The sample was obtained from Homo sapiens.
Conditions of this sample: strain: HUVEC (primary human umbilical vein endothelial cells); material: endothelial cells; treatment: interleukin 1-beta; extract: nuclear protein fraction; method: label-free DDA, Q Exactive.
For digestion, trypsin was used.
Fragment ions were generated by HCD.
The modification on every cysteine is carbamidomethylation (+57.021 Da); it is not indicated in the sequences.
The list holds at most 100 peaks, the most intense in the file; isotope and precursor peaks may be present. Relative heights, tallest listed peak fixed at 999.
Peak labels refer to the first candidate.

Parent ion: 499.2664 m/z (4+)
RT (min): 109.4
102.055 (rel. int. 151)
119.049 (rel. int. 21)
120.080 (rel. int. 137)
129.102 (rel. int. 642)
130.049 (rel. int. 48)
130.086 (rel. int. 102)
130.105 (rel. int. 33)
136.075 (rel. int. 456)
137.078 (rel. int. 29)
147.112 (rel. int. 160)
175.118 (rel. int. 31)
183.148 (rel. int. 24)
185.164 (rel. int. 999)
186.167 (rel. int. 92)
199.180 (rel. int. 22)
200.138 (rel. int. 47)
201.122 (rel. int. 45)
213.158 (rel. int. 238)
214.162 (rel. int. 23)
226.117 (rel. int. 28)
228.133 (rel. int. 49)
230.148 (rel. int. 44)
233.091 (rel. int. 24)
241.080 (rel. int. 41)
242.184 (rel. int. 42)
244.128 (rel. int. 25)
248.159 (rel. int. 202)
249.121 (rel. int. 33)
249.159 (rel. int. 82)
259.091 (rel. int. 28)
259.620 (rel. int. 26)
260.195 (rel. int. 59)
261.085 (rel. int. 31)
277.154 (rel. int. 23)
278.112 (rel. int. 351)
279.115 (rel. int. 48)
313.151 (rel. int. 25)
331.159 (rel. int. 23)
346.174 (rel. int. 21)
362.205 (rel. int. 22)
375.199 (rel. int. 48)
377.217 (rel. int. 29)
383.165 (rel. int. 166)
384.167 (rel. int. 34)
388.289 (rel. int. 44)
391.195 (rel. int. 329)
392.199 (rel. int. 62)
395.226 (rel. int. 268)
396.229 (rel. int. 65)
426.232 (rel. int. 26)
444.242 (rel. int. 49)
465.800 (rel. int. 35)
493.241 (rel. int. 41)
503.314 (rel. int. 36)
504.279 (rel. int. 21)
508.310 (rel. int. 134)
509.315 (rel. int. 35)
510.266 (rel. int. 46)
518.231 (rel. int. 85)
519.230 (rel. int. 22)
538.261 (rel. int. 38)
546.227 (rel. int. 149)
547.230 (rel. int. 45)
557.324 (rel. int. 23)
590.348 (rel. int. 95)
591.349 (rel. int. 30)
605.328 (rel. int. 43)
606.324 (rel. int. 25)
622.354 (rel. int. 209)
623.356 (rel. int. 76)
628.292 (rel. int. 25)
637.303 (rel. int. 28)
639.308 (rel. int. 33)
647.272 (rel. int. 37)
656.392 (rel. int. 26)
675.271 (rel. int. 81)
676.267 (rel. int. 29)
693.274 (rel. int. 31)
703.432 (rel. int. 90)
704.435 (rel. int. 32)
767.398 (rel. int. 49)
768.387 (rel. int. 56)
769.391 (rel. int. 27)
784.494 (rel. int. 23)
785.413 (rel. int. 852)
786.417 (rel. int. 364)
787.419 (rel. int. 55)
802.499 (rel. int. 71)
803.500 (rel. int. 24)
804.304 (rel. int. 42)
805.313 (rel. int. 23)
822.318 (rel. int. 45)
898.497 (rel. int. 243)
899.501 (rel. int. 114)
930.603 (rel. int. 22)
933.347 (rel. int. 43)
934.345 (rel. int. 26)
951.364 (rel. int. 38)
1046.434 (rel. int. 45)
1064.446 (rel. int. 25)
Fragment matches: 147.112 y_1 +K, 260.195 y_2 +L, 388.289 y_3 +K, 503.314 y_4 +D, 590.348 y_5 +S, 703.432 y_6 +L, 802.499 y_7 +V, 465.800 y_8++ +K, 693.274 b_5, 822.318 b_6 +E, 951.364 b_7 +E, 1064.446 b_8 +I, 129.102 y_1-H2O, 130.086 y_1-NH3, 242.184 y_2-H2O, 784.494 y_7-H2O, 383.165 b_3-H2O, 546.227 b_4-H2O, 675.271 b_5-H2O, 804.304 b_6-H2O, 933.347 b_7-H2O, 1046.434 b_8-H2O, 637.303 b_10-H2O++, 102.055 a_1, 313.151 int(SDK-H2O), 331.159 int(SDK), 444.242 int(LSDK), 136.075 Y immonium, 130.105 y_1-H2O 13C, 137.078 Y immonium 13C, 384.167 b_3-H2O 13C, 547.230 b_4-H2O 13C, 591.349 y_5 13C, 704.435 y_6 13C, 803.500 y_7 13C, 805.313 b_6-H2O 13C, 934.345 b_7-H2O 13C
Top candidate: EDRYEEEIKVLSDKLK, very strong
Modifications: none
Theoretical neutral mass: 1993.0368 Da
Matched intensity: 33%
Protein match: Tropomyosin alpha-1 chain (TPM1, P09493)
Neutral mass: 1993.036 Da
Residues the ladder does not order: E1-E5